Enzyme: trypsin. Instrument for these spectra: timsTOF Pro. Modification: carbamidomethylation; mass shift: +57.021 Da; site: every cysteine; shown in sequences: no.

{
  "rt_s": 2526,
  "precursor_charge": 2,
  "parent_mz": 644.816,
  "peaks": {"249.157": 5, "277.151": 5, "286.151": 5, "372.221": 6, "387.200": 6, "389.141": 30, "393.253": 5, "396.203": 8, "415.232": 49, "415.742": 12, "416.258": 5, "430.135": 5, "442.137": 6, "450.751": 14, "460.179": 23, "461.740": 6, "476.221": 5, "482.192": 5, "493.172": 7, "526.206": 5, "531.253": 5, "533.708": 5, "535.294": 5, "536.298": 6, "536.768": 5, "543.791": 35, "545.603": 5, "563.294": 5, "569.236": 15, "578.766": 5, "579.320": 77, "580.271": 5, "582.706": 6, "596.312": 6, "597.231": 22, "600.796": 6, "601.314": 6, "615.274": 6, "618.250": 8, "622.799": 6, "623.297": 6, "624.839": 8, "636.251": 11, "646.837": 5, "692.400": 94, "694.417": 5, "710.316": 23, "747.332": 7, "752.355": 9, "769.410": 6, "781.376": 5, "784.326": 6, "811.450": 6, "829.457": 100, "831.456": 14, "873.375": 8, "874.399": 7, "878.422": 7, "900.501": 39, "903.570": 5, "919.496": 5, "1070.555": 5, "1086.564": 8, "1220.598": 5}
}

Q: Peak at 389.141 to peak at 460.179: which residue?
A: The gap equals 71.038 and corresponds to alanine (A), which has a residue mass of 71.037.

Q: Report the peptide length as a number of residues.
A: The peptide is 10 residues long.

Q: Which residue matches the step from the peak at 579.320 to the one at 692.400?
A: Difference 113.080, in line with leucine or isoleucine (L/I) (residue mass 113.084).

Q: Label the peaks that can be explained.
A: 249.16 -> internal LY-CO | 277.15 -> internal LY | 286.15 -> y2-NH3 | 389.14 -> b3 | 415.23 -> y6++ | 416.26 -> y3 | 450.75 -> y7++ | 460.18 -> b4 | 543.79 -> y8++ | 569.24 -> a5 | 579.32 -> y4 | 597.23 -> b5 | 692.40 -> y5 | 710.32 -> b6 | 829.46 -> y6 | 873.38 -> b7 | 900.50 -> y7 | 1086.56 -> y8

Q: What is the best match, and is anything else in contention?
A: SDWAHLYLQR
Conf.: 99%

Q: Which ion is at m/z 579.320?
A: The m/z 579.320 peak is y4, meaning the last 4 residues (YLQR), charge 1+.

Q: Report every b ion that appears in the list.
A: b3, b4, b5, b6 and b7.

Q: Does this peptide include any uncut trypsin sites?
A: There are none.

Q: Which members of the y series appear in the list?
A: y3, y4, y5, y6, y7 and y8.